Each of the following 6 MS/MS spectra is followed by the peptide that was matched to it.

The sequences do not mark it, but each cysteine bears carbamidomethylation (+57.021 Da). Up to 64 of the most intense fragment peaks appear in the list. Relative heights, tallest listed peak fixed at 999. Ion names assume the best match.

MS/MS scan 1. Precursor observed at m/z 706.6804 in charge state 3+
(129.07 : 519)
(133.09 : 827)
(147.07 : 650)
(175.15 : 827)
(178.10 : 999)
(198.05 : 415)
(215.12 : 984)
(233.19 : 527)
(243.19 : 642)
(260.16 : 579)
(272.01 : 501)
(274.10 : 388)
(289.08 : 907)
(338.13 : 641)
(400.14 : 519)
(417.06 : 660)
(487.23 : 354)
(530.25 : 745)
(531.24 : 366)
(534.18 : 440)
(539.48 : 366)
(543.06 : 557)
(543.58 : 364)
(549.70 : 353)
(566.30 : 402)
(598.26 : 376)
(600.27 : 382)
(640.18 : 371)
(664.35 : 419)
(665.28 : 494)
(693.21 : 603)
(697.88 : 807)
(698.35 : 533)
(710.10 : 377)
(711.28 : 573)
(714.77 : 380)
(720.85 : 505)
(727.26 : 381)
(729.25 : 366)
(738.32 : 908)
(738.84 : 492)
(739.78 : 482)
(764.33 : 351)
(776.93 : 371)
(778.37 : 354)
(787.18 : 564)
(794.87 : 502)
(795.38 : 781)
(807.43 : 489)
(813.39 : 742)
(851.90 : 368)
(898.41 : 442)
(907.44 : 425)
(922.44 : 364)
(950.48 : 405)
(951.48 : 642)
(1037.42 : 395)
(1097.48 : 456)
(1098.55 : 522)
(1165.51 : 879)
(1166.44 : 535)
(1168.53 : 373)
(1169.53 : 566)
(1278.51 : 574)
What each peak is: 129.07: y1-18; 133.09: a1; 147.07: y1; 260.16: y2; 289.08: b2; 417.06: b3; 530.25: b4; 698.35: y6; 711.28: b11^2+; 738.32: y12^2+; 794.87: y13^2+; 813.39: y7; 851.90: y14^2+; 950.48: y8; 1097.48: y9; 1168.53: b9 or y10
Call: CQQLICFAFHDSHTLLK
Conf.: 99%
Modified residues: only the fixed ones
Formula: C94H144N26O26S2
Intensity explained: 29%
Cleavages seen: 10 of 16
Residues whose order the peaks leave open: C1-Q2, C6-A8, S12-L15

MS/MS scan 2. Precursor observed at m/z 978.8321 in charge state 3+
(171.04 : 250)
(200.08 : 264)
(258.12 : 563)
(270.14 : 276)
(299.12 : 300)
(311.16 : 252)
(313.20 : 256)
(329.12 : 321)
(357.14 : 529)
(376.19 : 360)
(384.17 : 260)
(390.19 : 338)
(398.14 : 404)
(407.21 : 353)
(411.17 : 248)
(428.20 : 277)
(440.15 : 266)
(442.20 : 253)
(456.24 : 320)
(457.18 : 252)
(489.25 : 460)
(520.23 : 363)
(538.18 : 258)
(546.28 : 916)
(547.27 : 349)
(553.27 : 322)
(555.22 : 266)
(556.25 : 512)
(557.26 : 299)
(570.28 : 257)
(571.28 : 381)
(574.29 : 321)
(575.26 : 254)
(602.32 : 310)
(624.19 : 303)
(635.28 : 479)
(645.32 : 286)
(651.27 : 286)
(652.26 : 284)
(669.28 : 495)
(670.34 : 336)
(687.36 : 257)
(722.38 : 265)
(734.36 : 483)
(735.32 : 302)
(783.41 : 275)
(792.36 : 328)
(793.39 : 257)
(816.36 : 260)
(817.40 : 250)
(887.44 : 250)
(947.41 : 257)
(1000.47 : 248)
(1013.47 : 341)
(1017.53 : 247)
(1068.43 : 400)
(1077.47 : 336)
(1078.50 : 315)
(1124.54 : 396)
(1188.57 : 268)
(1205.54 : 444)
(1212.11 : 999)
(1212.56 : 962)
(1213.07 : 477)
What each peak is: 357.14: b4-18; 407.21: y3; 428.20: b5-18; 520.23: y4; 556.25: b6-18; 574.29: b6; 635.28: y5; 669.28: b7-18; 687.36: b7; 734.36: y6; 783.41: b8-17; 816.36: y14^2+; 947.41: b9; 1068.43: y19^2+; 1077.47: y9; 1124.54: y20^2+; 1188.57: y10-17; 1205.54: y10
Call: SSTVAQLIM(+15.99)DIGAANQLQDDIVDLM(+15.99)LK
Conf.: 90%
Modified residues: oxidation on M9 and oxidation on M25
Formula: C124H212N32O45S2
Intensity explained: 30%
Cleavages seen: 11 of 26
Residues whose order the peaks leave open: S1-Q6, D10-A13, A14-L17, D19-I21, M25-K27

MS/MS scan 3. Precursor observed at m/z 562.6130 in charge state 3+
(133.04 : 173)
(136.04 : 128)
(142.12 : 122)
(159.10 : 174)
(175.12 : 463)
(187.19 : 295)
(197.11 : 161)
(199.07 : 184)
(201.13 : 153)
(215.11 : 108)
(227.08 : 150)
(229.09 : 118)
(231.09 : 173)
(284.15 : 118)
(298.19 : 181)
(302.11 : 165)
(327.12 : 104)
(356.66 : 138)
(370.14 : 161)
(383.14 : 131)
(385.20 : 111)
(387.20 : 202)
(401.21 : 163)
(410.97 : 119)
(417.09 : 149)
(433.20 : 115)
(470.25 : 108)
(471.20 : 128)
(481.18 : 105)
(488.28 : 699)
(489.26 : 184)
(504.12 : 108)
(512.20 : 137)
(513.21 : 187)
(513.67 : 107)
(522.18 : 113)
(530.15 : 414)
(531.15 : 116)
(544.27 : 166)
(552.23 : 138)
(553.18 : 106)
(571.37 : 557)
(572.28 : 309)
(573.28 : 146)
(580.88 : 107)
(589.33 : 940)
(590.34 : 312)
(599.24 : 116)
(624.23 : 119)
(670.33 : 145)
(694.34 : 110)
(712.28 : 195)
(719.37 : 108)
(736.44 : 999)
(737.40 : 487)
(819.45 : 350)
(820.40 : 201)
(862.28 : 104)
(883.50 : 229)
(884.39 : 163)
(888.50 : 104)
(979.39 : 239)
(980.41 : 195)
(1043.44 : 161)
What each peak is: 175.12: y1; 187.19: a2; 197.11: b2-18; 215.11: b2; 387.20: y3; 470.25: y4-18; 488.28: y4; 489.26: y4 isotope; 512.20: b5-18; 522.18: y8^2+; 530.15: b5; 531.15: b5 isotope; 571.37: y5-18; 589.33: y5; 590.34: y5 isotope; 719.37: y6-17; 736.44: y6; 737.40: y6 isotope; 883.50: y7; 884.39: y7 isotope; 1043.44: y8
Call: LTEADICM(+15.99)FTTLVR
Conf.: 99%
Modified residues: oxidation on M8
Formula: C72H120N18O24S2
Intensity explained: 52%
Cleavages seen: 9 of 13
Residues whose order the peaks leave open: L1-T2, E3-D5, L12-V13

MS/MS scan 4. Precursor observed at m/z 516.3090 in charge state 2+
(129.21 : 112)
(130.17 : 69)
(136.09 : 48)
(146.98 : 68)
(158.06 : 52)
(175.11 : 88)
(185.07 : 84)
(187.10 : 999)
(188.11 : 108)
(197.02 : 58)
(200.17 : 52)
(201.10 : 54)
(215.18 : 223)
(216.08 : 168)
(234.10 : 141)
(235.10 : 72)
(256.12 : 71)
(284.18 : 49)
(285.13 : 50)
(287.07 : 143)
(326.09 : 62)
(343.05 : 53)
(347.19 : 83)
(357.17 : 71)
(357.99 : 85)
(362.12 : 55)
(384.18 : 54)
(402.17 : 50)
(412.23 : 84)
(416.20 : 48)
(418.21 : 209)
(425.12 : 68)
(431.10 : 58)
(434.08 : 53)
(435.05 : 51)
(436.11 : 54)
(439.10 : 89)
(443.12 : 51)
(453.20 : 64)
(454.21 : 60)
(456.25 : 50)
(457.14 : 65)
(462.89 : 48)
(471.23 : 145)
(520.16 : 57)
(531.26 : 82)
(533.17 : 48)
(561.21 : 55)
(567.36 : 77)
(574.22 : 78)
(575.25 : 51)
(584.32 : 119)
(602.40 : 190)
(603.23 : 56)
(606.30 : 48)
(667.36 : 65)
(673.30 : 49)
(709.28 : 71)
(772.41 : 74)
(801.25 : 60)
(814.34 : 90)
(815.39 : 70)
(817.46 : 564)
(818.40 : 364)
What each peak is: 187.10: a2; 197.02: b2-18; 215.18: b2; 234.10: y2; 284.18: b3-18; 347.19: y3; 402.17: a4; 412.23: b4-18; 418.21: y4; 531.26: y5; 584.32: y6-18; 602.40: y6; 603.23: y6 isotope; 667.36: b7-18; 817.46: y8; 818.40: y8 isotope
Call: TISQALAISK
Conf.: 99%
Modified residues: none
Formula: C45H82N12O15
Intensity explained: 50%
Cleavages seen: 6 of 9
Residues whose order the peaks leave open: T1-I2, S3-Q4, S9-K10

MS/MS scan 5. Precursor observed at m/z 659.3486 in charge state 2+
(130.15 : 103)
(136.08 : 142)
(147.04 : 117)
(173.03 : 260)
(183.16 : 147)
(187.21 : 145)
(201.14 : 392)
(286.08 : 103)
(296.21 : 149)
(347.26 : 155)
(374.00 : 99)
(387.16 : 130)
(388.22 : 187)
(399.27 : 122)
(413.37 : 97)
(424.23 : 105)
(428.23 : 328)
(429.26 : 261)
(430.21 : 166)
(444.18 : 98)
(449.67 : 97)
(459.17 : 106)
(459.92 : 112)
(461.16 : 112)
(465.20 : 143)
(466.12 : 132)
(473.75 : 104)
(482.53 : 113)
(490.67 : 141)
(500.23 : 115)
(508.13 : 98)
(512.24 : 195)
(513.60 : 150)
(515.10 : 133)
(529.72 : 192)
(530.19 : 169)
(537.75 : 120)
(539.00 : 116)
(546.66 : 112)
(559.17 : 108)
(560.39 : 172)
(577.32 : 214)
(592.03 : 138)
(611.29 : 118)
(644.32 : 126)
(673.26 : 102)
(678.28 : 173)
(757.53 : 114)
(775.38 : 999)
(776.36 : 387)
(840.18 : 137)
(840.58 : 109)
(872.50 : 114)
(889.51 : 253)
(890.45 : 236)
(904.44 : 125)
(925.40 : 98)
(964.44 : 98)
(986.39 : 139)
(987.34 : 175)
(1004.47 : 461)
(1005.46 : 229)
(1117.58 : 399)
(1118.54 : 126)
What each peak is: 147.04: y1; 173.03: a2; 183.16: b2-18; 201.14: b2; 296.21: b3-18; 347.26: y3; 388.22: y7^2+; 429.26: b4; 577.32: y5; 678.28: y6; 775.38: y7; 776.36: y7 isotope; 889.51: y8; 1004.47: y9; 1005.46: y9 isotope; 1117.58: y10; 1118.54: y10 isotope
Call: VTLDNPTTETVK
Conf.: 99%
Modified residues: none
Formula: C56H96N14O22
Intensity explained: 44%
Cleavages seen: 8 of 11
Residues whose order the peaks leave open: V1-T2, T8-E9, T10-V11

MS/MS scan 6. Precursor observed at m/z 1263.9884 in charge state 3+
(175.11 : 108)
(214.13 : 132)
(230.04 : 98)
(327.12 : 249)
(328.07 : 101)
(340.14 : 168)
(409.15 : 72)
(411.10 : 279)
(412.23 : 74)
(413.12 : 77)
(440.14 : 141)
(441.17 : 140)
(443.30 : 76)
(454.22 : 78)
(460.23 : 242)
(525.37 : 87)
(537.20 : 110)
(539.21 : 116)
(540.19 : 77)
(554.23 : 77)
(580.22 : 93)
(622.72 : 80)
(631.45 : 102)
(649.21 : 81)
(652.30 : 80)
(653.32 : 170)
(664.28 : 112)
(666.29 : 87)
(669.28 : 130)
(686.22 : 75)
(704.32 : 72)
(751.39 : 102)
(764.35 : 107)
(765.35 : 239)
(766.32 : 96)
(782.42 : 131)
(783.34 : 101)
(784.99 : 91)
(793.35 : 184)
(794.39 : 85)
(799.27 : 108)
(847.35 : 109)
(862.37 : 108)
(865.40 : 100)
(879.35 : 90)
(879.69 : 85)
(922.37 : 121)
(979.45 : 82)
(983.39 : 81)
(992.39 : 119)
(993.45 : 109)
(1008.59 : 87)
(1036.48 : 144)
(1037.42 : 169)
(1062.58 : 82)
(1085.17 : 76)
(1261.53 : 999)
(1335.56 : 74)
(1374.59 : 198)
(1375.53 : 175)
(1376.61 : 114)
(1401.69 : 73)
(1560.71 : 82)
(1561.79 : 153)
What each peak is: 175.11: y1; 214.13: b2; 327.12: b3; 443.30: y3-17; 460.23: y3; 631.45: y10^2+; 653.32: b6; 664.28: y5; 793.35: y6; 794.39: y6 isotope; 847.35: b8-18; 865.40: b8; 922.37: y7; 1008.59: y17^2+; 1036.48: y8; 1261.53: y10; 1374.59: y11; 1375.53: y11 isotope; 1560.71: y13
Call: VNLPNDPDLINILTQNNIDISVLPQNEEGFWVR
Conf.: 90%
Modified residues: none
Formula: C169H265N45O54
Intensity explained: 42%
Cleavages seen: 14 of 32
Residues whose order the peaks leave open: V1-N2, P4-D6, P7-D8, L9-N16, N17-I20, S21-V22, P24-Q25, G29-F30, W31-V32

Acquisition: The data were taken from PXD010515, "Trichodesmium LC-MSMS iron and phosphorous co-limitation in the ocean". Sample source (organism): Trichodesmium erythraeum IMS101. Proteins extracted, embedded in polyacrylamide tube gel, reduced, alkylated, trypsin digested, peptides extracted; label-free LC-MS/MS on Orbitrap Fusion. The sample was digested using trypsin. For these measurements the instrument was Orbitrap Fusion. Fragment masses are of low resolution, good to about 0.5 m/z.